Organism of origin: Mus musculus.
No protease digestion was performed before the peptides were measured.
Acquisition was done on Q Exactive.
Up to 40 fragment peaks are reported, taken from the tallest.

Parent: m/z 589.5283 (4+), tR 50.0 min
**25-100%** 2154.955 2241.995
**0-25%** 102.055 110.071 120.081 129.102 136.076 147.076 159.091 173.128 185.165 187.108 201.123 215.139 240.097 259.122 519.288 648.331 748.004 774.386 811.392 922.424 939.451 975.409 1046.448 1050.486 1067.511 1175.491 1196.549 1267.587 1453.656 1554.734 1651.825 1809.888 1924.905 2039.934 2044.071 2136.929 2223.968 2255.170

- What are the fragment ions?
  519.288: y4, 648.331: y5 +E, 811.392: y6 +Y, 939.451: y7 +Q, 1067.511: y8 +Q, 1196.549: y9 +E, 1267.587: y10 +A, 1453.656: y11 +W, 1809.888: y14 +RVT, 1924.905: y15 +D, 2039.934: y16 +D, 2154.955: y17 +D, 2241.995: y18 +S, 748.004: y18³⁺, 201.123: b2 +LS, 922.424: y7-NH3, 1050.486: y8-NH3, 2223.968: y18-H2O, 173.128: a2, 102.055: imm E, 136.076: imm Y, 159.091: imm W

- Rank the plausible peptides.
  LSDDDRVTWAEQQYEKERS
Match confidence: near certain, 99%

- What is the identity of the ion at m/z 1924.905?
  Ion y15 is the peak at m/z 1924.905: the last 15 residues (DRVTWAEQQYEKERS), charge 1+.

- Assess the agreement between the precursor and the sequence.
  The m/z should be 589.5266 in theory, so the error is +2.8 ppm.